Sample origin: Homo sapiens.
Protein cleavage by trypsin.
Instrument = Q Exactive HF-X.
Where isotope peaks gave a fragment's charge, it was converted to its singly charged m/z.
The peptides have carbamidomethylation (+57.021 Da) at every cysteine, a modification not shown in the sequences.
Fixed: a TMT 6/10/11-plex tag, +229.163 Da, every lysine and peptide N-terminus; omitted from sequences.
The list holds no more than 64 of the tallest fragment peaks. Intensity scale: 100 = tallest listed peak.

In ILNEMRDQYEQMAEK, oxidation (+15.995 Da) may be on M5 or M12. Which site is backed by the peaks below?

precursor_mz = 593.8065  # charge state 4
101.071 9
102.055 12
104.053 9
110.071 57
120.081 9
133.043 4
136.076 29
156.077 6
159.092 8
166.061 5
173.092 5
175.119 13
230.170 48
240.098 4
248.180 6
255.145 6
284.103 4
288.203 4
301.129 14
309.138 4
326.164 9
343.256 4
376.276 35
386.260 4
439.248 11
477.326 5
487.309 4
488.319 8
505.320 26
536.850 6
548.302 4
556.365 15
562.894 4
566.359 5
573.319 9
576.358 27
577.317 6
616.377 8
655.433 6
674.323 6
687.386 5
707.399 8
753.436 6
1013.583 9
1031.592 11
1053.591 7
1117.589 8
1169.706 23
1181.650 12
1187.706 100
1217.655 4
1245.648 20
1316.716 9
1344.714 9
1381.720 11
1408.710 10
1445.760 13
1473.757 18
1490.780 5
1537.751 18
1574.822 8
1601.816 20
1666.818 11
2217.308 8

So it is M5: ILNEM[Oxidation]RDQYEQMAEK. The fragment evidence, b8 at 1245.648, b9 at 1408.710 and b10 at 1537.751, agrees with M5 but not with M12.

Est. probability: 0.99
Marked peaks: cleaved tag = 230.17 | y1 = 376.28 | imm. Y = 136.08 | y3 = 576.36 | y2 = 505.32 | b8 = 1245.65 | b11-64 = 1601.82 | b10-64 = 1473.76 | b10 = 1537.75 | imm. E = 102.06 | b8-64 = 1181.65 | b9 = 1408.71 | b9-64 = 1344.71 | imm. Q = 101.07 | imm. M = 104.05 | y4 = 707.40 | b7 = 1117.59 | b7-64 = 1053.59 | a8 = 1217.66 | y2-18 = 487.31 | b1 = 343.26